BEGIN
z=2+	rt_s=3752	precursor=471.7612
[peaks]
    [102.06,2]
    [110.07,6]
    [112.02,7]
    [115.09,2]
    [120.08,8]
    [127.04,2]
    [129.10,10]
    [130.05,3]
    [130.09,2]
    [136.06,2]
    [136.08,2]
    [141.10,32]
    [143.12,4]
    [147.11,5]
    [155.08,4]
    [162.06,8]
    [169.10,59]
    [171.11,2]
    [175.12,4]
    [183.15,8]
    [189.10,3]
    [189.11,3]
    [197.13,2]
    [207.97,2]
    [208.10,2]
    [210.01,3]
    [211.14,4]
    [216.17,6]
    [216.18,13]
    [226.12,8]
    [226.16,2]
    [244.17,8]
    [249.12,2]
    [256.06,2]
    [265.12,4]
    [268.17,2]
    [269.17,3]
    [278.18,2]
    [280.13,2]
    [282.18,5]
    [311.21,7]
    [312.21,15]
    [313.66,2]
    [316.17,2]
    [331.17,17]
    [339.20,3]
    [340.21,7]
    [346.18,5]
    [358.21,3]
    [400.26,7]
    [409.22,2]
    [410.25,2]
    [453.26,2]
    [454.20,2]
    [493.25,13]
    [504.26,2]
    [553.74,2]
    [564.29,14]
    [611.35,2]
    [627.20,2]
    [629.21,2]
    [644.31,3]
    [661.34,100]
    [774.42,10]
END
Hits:
1. APIPAFGGGR | 0.99
Intensity explained: 60% | From protein: Small ribosomal subunit protein eS17z (RPS17A, P49205) | Residues: 127-136 | Observed mass: 941.508 Da | Specificity: one end was not made by the enzyme
Peak identities:
120.08: F immonium
141.10: a2
169.10: b2
175.12: y1
183.15: internal-PI-CO
211.14: internal-PI
282.18: b3
316.17: internal-PAF
331.17: y7++
346.18: y4
493.25: y5
564.29: y6
644.31: y7-NH3
661.34: y7
774.42: y8

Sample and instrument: Sample from Arabidopsis thaliana. Conditions of this sample: strain: Col-0; material: leaf (rosette); genotype: wild type; time: 6 weeks; extract: TCA/acetone extract, SCX peptide enrichment. Protein cleavage by trypsin. Instrument of acquisition: Q Exactive HF-X.